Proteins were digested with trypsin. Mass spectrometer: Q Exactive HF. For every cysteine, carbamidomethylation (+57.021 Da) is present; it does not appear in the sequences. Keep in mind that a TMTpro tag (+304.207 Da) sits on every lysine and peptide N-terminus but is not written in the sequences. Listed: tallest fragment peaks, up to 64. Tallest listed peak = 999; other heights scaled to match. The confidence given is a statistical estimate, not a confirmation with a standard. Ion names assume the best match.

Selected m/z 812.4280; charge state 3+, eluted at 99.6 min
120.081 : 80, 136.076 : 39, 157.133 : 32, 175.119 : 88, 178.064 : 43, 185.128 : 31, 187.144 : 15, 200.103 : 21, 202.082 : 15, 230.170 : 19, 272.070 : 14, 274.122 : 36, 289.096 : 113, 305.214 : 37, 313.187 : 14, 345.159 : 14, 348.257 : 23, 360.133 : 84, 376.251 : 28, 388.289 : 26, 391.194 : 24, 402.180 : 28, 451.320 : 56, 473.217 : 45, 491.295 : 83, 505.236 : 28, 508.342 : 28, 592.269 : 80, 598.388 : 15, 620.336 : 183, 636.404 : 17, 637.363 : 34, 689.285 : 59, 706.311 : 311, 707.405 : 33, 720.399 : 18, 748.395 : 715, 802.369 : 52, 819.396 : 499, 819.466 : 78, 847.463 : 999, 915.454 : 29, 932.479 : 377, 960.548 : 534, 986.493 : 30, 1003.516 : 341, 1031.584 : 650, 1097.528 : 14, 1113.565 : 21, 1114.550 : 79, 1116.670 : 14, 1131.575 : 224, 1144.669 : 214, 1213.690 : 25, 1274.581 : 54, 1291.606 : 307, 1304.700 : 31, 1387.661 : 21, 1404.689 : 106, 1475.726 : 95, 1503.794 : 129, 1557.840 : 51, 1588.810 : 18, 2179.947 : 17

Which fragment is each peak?
175.12 = y1 +R; 391.19 = y3 +SE; 505.24 = y4 +N; 592.27 = y5 +S; 706.31 = y6 +N; 819.40 = y7 +I; 932.48 = y8 +I; 1003.52 = y9 +A; 1131.58 = y10 +Q; 1291.61 = y11 +C; 1404.69 = y12 +L; 1475.73 = y13 +A; 1588.81 = y14 +L; 491.30 = b1 +W; 620.34 = b2 +E; 748.40 = b3 +Q; 847.46 = b4 +V; 960.55 = b5 +L; 1031.58 = b6 +A; 1144.67 = b7 +L; 1304.70 = b8 +C; 1503.79 = b10 +QA; 689.29 = y6-NH3; 802.37 = y7-NH3; 915.45 = y8-NH3; 986.49 = y9-NH3; 1113.57 = y10-H2O; 1114.55 = y10-NH3; 1274.58 = y11-NH3; 1387.66 = y12-NH3; 720.40 = a3; 819.47 = a4; 1116.67 = a7; 157.13 = int LA-CO; 185.13 = int LA; 200.10 = int QA; 202.08 = int NS; 274.12 = int LC; 289.10 = int CQ; 313.19 = int QAI; 345.16 = int ALC; 360.13 = int CQA; 402.18 = int LCQ; 473.22 = int ALCQ; 305.21 = cleaved tag

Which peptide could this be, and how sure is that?
WEQVLALCQAIINSNSER (very strong, 99%)

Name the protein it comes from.
Histone-lysine N-methyltransferase SMYD3 (Smyd3, Q4V8B9), residues 302 to 319.

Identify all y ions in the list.
y1, y3, y4, y5, y6, y7, y8, y9, y10, y11, y12, y13 and y14.

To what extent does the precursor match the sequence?
The error is +0.9 ppm relative to the theoretical m/z of 812.4273.